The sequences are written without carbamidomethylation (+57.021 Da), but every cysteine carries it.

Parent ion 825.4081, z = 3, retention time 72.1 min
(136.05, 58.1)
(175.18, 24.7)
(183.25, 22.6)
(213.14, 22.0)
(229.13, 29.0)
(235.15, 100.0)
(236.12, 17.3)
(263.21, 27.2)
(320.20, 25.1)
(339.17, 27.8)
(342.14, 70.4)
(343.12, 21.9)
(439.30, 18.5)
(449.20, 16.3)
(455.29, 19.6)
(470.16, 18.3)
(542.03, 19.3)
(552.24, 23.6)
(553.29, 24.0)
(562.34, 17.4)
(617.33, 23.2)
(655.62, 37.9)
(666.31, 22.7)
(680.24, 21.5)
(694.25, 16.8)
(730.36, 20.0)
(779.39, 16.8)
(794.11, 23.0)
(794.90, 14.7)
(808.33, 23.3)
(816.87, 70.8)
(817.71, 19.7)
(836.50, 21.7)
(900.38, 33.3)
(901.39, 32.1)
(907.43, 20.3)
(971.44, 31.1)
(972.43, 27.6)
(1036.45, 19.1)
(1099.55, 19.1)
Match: VYGYNNIPDEPIQAGLIM(+15.99)GTHR
How sure: confident, 99%
Not ruled out: -
Modifications: oxidation on M18 | Formula: C109H168N30O34S | Monoisotopic mass: 2473.2060 Da | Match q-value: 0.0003 | Observed mass: 2473.202 Da
Identified fragments:
  136.05 imm Y
  175.18 y1
  235.15 a2
  263.21 b2
  320.20 b3
  455.29 a4
  470.16 y4
  617.33 y5
  655.62 y12^2+
  694.25 b6-NH3
  730.36 y6
  816.87 b15^2+
  900.38 y8
  971.44 y9
  1036.45 b9
  1099.55 y10

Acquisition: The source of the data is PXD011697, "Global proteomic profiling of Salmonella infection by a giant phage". Sample from Salmonella phage SPN3US. Sample details: material: cells; medium: M9CA medium with glucose. Digestion protease: trypsin. The data come from Orbitrap Fusion Lumos. Fragment masses are of low resolution, good to about 0.5 m/z.